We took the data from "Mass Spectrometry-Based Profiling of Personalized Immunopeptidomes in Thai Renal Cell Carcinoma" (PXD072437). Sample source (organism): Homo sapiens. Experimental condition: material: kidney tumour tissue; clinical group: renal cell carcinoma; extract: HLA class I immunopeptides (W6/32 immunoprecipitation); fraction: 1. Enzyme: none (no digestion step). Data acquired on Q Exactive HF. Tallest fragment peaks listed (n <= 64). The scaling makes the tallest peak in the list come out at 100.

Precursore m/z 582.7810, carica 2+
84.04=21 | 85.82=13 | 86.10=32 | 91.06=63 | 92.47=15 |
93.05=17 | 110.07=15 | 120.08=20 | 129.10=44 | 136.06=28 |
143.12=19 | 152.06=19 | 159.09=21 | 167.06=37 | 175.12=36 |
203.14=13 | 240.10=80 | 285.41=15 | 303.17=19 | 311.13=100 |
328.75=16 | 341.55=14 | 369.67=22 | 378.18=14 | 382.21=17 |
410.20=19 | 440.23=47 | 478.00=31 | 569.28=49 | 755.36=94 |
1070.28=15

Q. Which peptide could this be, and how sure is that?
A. [Gln->pyro-Glu]-QQAVWEHQR 99%

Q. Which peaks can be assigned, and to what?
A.
mz,ion
84.04,a1+
110.07,imm. H
159.09,imm. W
175.12,y1+
240.10,b2+
303.17,y2+
311.13,b3+
369.67,y5-NH3++
378.18,y5++
382.21,a4+
410.20,b4+
440.23,y3+
569.28,y4+
755.36,y5+

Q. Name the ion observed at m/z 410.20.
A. m/z 410.20 is assigned as b4+, that is, the first 4 residues (QQAV), charge 1+.

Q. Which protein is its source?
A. Arylsulfatase L (ARSL, P51690), residues 542 to 550.

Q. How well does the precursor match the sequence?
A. Error +0.2 ppm vs. calculated m/z 582.7809.

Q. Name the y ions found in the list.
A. y1, y2, y3, y4 and y5.